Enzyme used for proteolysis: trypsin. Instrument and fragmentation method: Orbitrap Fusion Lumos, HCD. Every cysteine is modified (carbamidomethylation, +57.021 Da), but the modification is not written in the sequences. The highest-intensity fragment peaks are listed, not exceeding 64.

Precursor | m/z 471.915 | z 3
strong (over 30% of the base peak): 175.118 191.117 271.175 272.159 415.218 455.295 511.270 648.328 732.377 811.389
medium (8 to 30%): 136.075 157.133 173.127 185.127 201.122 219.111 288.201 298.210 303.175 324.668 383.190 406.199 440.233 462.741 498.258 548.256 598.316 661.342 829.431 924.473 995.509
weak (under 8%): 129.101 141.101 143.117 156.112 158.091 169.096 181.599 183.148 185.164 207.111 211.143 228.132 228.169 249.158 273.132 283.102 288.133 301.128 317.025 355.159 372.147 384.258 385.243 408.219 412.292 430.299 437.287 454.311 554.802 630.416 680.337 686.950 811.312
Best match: AFSLAIYHAHQR [confident]
Molecular formula: C65H96N20O16
Share of listed intensity explained: 60%
Cleavages seen: 10 of 11
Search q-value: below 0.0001
Precursor neutral mass: 1412.723 Da
Order not shown by the fragments: A1-F2
Peak identities: 136.075 Imm-Y, 157.133 int. LA-CO, 158.091 y1-NH3+, 173.127 int. SL-CO, 175.118 y1+, 185.127 int. LA, 191.117 a2+, 201.122 int. SL, 219.111 b2+, 272.159 int. SLA, 273.132 int. YH-CO, 288.133 b3-H2O+, 298.210 int. LAI, 301.128 int. YH, 303.175 y2+, 324.668 y5++, 385.243 int. SLAI, 406.199 y6++, 440.233 y3+, 462.741 y7++, 498.258 y8++, 511.270 y4+, 554.802 y9++, 598.316 y10++, 648.328 y5+, 811.389 y6+, 924.473 y7+, 995.509 y8+